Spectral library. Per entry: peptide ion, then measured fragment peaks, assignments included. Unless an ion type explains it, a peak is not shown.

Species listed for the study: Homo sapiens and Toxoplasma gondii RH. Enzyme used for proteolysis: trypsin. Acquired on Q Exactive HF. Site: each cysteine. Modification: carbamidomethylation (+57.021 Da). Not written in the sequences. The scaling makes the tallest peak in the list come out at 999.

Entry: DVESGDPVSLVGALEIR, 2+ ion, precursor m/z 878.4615
169.134 [12] "int PV-CO"
175.120 [19] "y(1)"
187.108 [32] "a(2)"
197.129 [13] "int PV"
215.104 [20] "b(2)"
288.203 [17] "y(2)"
344.147 [13] "b(3)"
389.132 [20] "int ESGD"
417.250 [13] "y(3)"
658.392 [115] "y(6)"
757.456 [78] "y(7)"
870.551 [44] "y(8)"
957.576 [254] "y(9)"
1056.628 [203] "y(10)"
1153.700 [999] "y(11)"
1412.752 [188] "y(14)"
Estimated confidence: near certain, 99%